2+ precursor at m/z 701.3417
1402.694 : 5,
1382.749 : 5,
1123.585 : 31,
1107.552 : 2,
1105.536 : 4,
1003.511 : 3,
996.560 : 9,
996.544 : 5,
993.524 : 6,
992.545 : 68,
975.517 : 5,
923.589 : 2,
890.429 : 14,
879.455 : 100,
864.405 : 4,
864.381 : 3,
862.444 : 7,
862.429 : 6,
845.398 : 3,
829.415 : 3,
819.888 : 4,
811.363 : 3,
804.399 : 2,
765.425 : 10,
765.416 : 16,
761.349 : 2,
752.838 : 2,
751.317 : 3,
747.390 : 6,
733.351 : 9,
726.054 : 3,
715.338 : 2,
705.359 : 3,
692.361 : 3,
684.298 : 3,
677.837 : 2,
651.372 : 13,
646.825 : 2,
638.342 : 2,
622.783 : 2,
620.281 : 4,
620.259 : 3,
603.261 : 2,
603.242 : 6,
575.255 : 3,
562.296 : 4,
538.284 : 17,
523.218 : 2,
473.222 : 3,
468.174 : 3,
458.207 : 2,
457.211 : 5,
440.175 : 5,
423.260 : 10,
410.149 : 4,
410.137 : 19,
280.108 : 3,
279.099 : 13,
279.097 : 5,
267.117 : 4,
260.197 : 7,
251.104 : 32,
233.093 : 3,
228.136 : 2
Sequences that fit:
  DYMINNIDYLK - confident
Precursor mass error: +3.0 ppm; Explained intensity: 64%; Cleavages seen: 8 of 10; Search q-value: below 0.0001; Observed mass: 1400.669 Da; Stretches of unproven order: D1-Y2, L10-K11
Identified fragments: y2 (260.197) | y3 (423.260) | y4 (538.284) | y5 (651.372) | y6 (765.416) | y7 (879.455) | y8 (992.545) | y9 (1123.585) | y9++ (562.296) | b2 (279.097) | b3 (410.137) | b4 (523.218) | b6 (751.317) | b7 (864.381) | y7-NH3 (862.429) | y8-NH3 (975.517) | a2 (251.104) | int IN (228.136) | int MINN (473.222)

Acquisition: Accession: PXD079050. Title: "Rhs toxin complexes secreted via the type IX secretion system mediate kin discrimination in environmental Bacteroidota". Source species: Chryseobacterium nematophagum. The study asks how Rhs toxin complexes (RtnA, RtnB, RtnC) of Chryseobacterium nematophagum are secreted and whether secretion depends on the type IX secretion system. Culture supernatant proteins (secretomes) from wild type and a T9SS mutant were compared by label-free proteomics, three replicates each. Experimental condition: material: culture supernatant (secreted proteins); genotype: wild type; time: overnight culture; extract: TCA precipitation. Protease: trypsin. Note that the instrument was timsTOF HT.